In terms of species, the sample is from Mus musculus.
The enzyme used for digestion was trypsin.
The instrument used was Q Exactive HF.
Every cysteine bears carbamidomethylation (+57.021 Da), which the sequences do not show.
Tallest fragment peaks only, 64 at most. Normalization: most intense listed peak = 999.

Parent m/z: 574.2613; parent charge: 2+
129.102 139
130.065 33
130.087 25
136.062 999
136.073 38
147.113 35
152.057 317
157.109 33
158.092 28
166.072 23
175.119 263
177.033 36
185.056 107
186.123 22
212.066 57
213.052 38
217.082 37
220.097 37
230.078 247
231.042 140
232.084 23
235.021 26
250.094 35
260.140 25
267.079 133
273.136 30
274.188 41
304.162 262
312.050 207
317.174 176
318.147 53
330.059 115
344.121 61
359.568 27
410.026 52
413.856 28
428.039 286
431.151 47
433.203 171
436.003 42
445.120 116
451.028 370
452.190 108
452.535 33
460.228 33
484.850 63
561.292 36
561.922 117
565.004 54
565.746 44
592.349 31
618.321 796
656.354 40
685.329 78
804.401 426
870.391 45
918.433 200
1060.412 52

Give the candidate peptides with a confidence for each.
DNNWGKEER
Reliability: very strong

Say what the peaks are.
y5 (618.321), y6 (804.401), y1 (175.119), y2 (304.162), b2 (230.078), y3 (433.203), b3 (344.121), b2-H2O (212.066), parent-NH3^2 (565.746), b2-NH3 (213.052), y1-H2O (157.109), y1-NH3 (158.092)

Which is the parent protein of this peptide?
Galectin-3 (Lgals3, P16110), residues 192 to 200.

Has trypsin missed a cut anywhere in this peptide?
After K6; 1 in total.

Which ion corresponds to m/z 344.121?
The ion b3 gives the peak at m/z 344.121; it corresponds to the first 3 residues (DNN), charge 1+.

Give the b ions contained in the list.
b2 and b3.